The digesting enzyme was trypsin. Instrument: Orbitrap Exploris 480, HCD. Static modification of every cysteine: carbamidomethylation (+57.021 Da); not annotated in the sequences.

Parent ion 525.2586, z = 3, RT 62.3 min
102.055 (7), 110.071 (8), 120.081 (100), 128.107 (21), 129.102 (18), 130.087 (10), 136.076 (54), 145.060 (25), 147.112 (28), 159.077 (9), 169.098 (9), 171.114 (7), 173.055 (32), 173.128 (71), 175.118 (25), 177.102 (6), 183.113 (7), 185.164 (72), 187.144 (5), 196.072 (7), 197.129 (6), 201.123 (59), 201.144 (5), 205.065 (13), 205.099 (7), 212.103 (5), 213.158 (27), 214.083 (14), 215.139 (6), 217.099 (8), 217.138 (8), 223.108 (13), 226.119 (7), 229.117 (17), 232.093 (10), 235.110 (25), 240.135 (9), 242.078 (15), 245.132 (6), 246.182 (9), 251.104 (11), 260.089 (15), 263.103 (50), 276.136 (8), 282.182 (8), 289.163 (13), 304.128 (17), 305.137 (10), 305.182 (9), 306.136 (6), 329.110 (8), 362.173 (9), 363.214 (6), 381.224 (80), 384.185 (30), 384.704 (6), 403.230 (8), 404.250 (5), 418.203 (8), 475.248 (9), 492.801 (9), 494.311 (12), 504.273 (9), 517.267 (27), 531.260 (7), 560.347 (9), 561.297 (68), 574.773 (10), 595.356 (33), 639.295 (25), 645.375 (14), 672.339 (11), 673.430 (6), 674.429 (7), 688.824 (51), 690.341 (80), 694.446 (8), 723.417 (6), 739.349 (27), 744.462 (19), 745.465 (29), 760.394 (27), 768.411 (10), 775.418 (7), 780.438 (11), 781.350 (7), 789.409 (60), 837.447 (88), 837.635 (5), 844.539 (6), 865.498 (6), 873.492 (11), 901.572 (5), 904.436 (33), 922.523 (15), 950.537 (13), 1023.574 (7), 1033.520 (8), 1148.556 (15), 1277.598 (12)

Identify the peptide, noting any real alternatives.
DGSSGFTGGNVTIPHK 99%

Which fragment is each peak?
110.07 immonium H, 120.08 immonium F, 129.10 y1-H2O, 130.09 y1-NH3, 145.06 a2, 147.11 y1, 173.06 b2, 232.09 a3, 242.08 b3-H2O, 260.09 b3, 329.11 b4-H2O, 363.21 y3-H2O, 381.22 y3, 494.31 y4, 595.36 y5, 865.50 y8, 922.52 y9, 1023.57 y10
Probable co-eluting peptide: FDVEGTVER [z=2] - 175.12 y1, 263.10 b2, 362.17 b3, 403.23 y3, 561.30 y5, 690.34 y6, 789.41 y7, 904.44 y8